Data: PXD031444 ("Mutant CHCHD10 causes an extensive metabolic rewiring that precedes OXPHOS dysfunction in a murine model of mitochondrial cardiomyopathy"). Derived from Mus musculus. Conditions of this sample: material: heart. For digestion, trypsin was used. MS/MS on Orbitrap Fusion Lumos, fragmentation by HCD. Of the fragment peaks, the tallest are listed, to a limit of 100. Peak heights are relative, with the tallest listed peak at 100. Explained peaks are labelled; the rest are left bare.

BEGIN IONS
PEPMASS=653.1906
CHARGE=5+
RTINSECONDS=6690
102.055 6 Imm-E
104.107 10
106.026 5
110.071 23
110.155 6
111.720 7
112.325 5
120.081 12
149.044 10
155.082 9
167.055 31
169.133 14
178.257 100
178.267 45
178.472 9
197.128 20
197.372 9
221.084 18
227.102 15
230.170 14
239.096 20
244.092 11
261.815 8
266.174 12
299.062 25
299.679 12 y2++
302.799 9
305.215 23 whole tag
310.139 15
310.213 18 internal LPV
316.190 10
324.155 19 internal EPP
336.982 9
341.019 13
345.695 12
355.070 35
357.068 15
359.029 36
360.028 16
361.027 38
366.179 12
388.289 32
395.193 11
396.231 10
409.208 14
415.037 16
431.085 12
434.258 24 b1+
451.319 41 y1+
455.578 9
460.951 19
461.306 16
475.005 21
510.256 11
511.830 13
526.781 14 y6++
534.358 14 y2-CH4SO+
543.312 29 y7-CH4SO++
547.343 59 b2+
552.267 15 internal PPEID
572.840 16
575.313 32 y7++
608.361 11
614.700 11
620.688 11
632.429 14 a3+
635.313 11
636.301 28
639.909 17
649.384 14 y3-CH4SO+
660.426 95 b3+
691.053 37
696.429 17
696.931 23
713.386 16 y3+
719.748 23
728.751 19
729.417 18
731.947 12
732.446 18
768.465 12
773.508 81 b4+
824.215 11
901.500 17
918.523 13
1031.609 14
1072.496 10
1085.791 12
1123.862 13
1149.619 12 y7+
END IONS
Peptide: (tmtpro)-ELLLPVLIK(tmtpro)DQLEPPEIDM(ox)K(tmtpro) (prob. 90%)
Modifications: a TMTpro tag on the N-terminus, a TMTpro tag on K9, oxidation on M19 and a TMTpro tag on K20
Elemental formula: C131[13C]21H256N26[15N]6O42S
Theoretical neutral mass: 3260.9127 Da
Precursor error: +1.2 ppm
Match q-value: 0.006
Protein match: Titin (Ttn, A2ASS6)
Taxon: Mus musculus
Precursor neutral mass: 3260.917 Da